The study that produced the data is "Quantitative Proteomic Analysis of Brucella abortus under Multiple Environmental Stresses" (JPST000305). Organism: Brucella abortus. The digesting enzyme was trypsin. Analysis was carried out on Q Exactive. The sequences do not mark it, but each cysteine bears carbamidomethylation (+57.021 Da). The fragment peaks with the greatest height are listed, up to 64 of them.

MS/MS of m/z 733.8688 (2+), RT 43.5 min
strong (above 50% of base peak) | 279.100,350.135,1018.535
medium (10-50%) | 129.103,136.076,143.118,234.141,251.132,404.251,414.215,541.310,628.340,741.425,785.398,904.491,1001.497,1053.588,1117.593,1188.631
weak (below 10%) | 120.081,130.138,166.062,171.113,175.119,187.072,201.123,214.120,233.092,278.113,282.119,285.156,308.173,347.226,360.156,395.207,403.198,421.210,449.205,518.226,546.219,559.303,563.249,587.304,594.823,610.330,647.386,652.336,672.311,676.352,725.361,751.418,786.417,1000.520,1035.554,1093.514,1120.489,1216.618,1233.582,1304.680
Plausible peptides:
#1 YDAVNYISHGISK: 99%
Modifications: none; Elemental formula: C66H99N17O21; Calculated monoisotopic mass: 1465.7201 Da; Precursor error: +2.0 ppm; Share of listed intensity explained: 78%; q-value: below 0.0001; Protein: ClpA, ATP-dependent Clp protease, ATP-binding subunit ClpA (clpA, Q57CX0); Species: Brucella abortus; Neutral mass: 1465.723 Da; Residues whose order the peaks leave open: S12-K13
Peak assignments: 129.10 y1-18, 136.08 immonium Y, 143.12 int(AV-28), 171.11 int(AV), 187.07 int(DA), 201.12 int(IS), 214.12 int(VN), 234.14 y2, 278.11 int(NY), 279.10 b2, 282.12 int(SHG), 285.16 int(AVN), 308.17 int(HGI), 347.23 y3, 350.14 b3, 395.21 int(ISHG), 404.25 y4, 421.21 a4, 449.21 b4, 541.31 y5, 546.22 b5-17, 559.30 y10^2+, 563.25 b5, 594.82 y11^2+, 610.33 y6-18, 628.34 y6, 652.34 y12^2+, 725.36 parent-17^2+, 741.43 y7, 904.49 y8, 1000.52 y9-18, 1001.50 y9-17, 1018.54 y9, 1117.59 y10, 1120.49 b10, 1188.63 y11, 1233.58 b11